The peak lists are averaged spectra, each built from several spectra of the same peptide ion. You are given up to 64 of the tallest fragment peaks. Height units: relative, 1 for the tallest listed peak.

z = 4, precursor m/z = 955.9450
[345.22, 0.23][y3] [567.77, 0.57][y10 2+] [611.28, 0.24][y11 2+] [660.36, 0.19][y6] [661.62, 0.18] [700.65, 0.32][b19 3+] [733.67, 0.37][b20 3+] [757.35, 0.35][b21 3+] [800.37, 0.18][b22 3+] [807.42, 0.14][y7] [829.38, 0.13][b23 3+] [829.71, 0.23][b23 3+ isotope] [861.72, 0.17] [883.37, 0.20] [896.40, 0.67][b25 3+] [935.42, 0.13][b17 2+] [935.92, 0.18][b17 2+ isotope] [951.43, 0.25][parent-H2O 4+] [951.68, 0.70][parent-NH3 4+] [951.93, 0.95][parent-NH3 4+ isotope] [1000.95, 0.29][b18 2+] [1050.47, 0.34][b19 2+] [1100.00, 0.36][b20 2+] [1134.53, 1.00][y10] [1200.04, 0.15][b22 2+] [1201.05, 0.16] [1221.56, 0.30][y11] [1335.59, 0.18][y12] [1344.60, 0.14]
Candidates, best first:
  PHAPFLC(cam)SYTHGTDALTMVVAESNSPDDFDSLVAR: 90%
Modifications: carbamidomethylation on C7; Elemental formula: C166H250N44O56S2; Theoretical neutral mass: 3819.7509 Da; Cleavages seen: 12 of 34

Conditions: Taxonomy: Zea mays. Fragmented using CID.